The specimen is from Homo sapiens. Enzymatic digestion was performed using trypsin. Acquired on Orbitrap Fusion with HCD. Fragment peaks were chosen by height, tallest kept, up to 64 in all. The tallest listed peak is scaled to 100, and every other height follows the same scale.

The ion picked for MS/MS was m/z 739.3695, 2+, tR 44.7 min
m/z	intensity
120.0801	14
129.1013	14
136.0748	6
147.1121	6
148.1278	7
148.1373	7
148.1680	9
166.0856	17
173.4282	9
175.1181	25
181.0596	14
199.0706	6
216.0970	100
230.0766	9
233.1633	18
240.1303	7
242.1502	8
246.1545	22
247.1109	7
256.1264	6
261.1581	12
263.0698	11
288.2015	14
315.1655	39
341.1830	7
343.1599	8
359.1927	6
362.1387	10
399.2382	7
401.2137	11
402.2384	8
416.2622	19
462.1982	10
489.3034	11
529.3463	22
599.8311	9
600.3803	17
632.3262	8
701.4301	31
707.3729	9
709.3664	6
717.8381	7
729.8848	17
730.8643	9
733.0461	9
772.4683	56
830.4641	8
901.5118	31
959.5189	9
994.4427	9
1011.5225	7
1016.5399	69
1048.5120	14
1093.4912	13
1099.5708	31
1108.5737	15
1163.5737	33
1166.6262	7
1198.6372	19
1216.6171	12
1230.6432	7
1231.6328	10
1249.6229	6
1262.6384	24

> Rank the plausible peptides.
{"SQVM(ox)DEATALQLR": "99%"}

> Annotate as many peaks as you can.
175.12: y1; 288.20: y2; 416.26: y3; 529.35: y4; 600.38: y5; 701.43: y6; 772.47: y7; 901.51: y8; 1016.54: y9; 1163.57: y10; 1262.64: y11; 216.10: b2; 315.17: b3; 462.20: b4; 399.24: y3-NH3; 1099.57: y10-CH4SO; 1198.64: y11-CH4SO; 199.07: b2-NH3; 707.37: precursor-CH4SO++; 730.86: precursor-NH3++; 242.15: int LQ; 247.11: int VM(ox); 263.07: int M(ox)D; 362.14: int VM(ox)D

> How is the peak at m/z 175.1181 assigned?
m/z 175.1181 = y1; the last residue (R), charge 1+.

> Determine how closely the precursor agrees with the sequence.
That is an error of +0.1 ppm, since the calculated m/z is 739.3694.

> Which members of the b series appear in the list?
b2, b3 and b4.

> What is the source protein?
Plectin (PLEC, Q15149), residues 4037 to 4049.